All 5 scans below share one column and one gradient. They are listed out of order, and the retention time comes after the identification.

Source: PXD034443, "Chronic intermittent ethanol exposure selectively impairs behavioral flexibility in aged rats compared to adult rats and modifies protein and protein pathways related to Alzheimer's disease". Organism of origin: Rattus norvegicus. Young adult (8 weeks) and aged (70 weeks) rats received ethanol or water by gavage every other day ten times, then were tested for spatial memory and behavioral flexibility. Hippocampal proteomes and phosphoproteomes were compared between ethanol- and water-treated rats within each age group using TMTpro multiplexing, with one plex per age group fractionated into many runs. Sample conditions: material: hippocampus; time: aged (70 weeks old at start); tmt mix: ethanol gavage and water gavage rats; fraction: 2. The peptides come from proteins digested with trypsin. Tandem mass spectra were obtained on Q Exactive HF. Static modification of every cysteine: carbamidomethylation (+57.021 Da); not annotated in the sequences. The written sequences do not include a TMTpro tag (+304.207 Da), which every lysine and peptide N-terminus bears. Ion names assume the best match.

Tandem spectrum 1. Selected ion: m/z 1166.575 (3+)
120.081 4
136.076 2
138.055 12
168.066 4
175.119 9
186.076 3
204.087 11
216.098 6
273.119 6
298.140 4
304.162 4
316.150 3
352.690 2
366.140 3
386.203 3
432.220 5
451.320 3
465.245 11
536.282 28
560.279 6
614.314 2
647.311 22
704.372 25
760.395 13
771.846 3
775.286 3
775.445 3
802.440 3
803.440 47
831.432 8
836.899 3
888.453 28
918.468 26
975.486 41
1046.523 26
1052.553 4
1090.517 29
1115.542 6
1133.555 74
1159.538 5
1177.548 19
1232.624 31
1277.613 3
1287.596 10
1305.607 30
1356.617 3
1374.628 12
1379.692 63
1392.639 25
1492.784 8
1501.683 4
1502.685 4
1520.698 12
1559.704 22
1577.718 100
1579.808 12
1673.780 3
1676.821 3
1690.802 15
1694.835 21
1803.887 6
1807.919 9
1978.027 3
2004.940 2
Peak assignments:
120.081 → immonium F
175.119 → y1
216.098 → int SQ
273.119 → int SQG
298.140 → int IDS-H2O
304.162 → y2
316.150 → int IDS
386.203 → int SQGL
432.220 → y3
465.245 → b1
536.282 → b2
560.279 → y4
647.311 → y5
704.372 → b4
760.395 → y6
775.445 → a5
803.440 → b5
831.432 → y7
888.453 → y8
918.468 → b6
975.486 → b7
1046.523 → y10
1090.517 → b8
1115.542 → y11-H2O
1133.555 → y11
1159.538 → b9-H2O
1177.548 → b9
1232.624 → y12
1277.613 → a10
1287.596 → b10-H2O
1305.607 → b10
1374.628 → b11-H2O
1379.692 → y13
1392.639 → b11
1492.784 → y14
1502.685 → b12-H2O
1520.698 → b12
1559.704 → b13-H2O
1577.718 → b13
1579.808 → y15
1673.780 → b14-NH3
1676.821 → y16-H2O
1690.802 → b14
1694.835 → y16
1803.887 → b15
1807.919 → y17
1978.027 → y19
ID: CAPAVDGDSQSQGLIDSIFVSASGALSQQER
Estimated confidence: very strong
Elution time: 99.7 minutes

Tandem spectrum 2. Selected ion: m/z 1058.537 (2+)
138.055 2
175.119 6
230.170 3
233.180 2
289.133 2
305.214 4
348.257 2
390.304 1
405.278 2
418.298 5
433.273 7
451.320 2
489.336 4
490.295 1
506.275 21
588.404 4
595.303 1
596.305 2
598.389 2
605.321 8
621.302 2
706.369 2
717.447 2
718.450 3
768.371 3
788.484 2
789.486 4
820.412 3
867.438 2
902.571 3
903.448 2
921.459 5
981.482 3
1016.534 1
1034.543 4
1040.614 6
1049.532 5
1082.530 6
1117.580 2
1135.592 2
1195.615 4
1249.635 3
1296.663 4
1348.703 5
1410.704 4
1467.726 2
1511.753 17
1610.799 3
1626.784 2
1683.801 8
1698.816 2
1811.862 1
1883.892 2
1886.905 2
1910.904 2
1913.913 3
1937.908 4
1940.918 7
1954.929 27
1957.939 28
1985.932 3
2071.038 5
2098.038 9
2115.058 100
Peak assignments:
175.119 → y1
289.133 → y2-NH3
305.214 → cleaved tag
405.278 → a1
433.273 → b1
490.295 → b2
506.275 → y4
605.321 → b3
621.302 → y5
706.369 → b4
768.371 → y6
820.412 → b5
867.438 → y7
903.448 → b6-H2O
921.459 → b6
981.482 → y8
1016.534 → b7-H2O
1034.543 → b7
1049.532 → prec-H2O^2
1082.530 → y9
1117.580 → b8-H2O
1135.592 → b8
1195.615 → y10
1249.635 → b9
1296.663 → y11
1348.703 → b10
1410.704 → y12
1511.753 → y13
1610.799 → b12
1626.784 → y14
1683.801 → y15
ID: QGDTNTITNVFDTVMR
Estimated confidence: very strong
Elution time: 88.0 minutes

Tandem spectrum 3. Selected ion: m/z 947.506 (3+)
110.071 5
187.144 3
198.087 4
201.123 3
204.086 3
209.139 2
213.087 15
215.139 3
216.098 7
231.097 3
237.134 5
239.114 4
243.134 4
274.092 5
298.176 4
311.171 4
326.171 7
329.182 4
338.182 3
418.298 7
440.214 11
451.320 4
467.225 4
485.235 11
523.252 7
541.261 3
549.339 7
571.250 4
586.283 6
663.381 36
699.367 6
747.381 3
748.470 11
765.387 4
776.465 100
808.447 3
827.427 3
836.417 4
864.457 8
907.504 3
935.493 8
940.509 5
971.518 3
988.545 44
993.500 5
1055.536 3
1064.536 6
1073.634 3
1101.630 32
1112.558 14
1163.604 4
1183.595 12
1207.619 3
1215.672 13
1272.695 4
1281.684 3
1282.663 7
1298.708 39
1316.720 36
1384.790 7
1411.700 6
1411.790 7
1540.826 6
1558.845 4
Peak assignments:
110.071 → immonium H
187.144 → int TL-CO
198.087 → int NT-H2O
209.139 → int HV-CO
213.087 → int PD
215.139 → int TL
216.098 → int NT
231.097 → y2-H2O
237.134 → int HV
239.114 → int TH
243.134 → int LE
311.171 → int INT-H2O
326.171 → int LPD
329.182 → int INT
338.182 → int THV
418.298 → b1
440.214 → int NLPD
467.225 → y4-H2O
485.235 → y4
541.261 → int PDINT
549.339 → b2
586.283 → y5
663.381 → b3
699.367 → y6
748.470 → a4
776.465 → b4
827.427 → y7
940.509 → y8
971.518 → b6-NH3
988.545 → b6
1055.536 → y9
1073.634 → a7
1101.630 → b7
1112.558 → y10
1183.595 → y11
1215.672 → b8
1282.663 → y12
1298.708 → b9-H2O
1316.720 → b9
1411.700 → y13
1411.790 → b10-H2O
1540.826 → b11-H2O
1558.845 → b11
ID: LMNLPDINTLEVAGDIQLTHVET
Estimated confidence: very strong
Elution time: 102.3 minutes

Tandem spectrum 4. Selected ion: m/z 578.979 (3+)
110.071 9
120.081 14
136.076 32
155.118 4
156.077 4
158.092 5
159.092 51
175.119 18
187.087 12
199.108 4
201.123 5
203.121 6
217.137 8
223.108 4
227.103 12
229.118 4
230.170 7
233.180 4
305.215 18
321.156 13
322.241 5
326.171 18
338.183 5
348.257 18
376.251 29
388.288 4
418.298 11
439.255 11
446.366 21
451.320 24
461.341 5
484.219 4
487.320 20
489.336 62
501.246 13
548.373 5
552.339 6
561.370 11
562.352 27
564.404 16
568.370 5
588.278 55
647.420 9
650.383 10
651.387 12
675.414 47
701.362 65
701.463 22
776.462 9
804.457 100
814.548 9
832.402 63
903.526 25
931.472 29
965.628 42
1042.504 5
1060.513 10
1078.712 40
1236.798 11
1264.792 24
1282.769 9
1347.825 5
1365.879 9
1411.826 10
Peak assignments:
136.076 → immonium Y
158.092 → y1-NH3
159.092 → immonium W
175.119 → y1
201.123 → int LS
229.118 → int EV
305.215 → cleaved tag
321.156 → y2-NH3
338.183 → y2
348.257 → a1
376.251 → b1
461.341 → a2
484.219 → y3-NH3
489.336 → b2
501.246 → y3
588.278 → y4
647.420 → a3
675.414 → b3
701.362 → y5
776.462 → a4
804.457 → b4
832.402 → y6
903.526 → b5
931.472 → y7
1042.504 → y8-H2O
1060.513 → y8
ID: ALWEVMLSYYR
Estimated confidence: very strong
Elution time: 99.9 minutes

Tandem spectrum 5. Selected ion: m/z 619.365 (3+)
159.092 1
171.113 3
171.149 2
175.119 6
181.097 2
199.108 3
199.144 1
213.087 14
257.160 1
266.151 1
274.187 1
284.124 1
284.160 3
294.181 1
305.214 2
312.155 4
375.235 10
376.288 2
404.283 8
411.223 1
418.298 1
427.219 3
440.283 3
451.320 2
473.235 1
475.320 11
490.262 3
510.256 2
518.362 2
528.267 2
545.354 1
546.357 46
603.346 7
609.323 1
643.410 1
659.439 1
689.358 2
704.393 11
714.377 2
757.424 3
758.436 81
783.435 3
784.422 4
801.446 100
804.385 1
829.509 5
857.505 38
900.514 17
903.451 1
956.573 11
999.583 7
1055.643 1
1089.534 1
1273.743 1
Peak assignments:
171.113 → int PT-CO
171.149 → int VV-CO
175.119 → y1
181.097 → int PT-H2O
199.108 → int PT
199.144 → int VV
213.087 → int PD
257.160 → y2-NH3
274.187 → y2
284.124 → int APD
305.214 → cleaved tag
312.155 → int PDV
375.235 → y3
376.288 → a1
404.283 → b1
411.223 → int PDVV
427.219 → int PTLD
473.235 → y4-NH3
475.320 → b2
490.262 → y4
518.362 → a3
528.267 → int PTLDT
546.357 → b3
603.346 → y5
643.410 → b4
704.393 → y6
758.436 → b5
783.435 → y7-H2O
784.422 → y7-NH3
801.446 → y7
829.509 → a6
857.505 → b6
900.514 → y8
956.573 → b7
999.583 → y9
1055.643 → b8
ID: VAAPDVVVPTLDTVR
Estimated confidence: very strong
Elution time: 82.2 minutes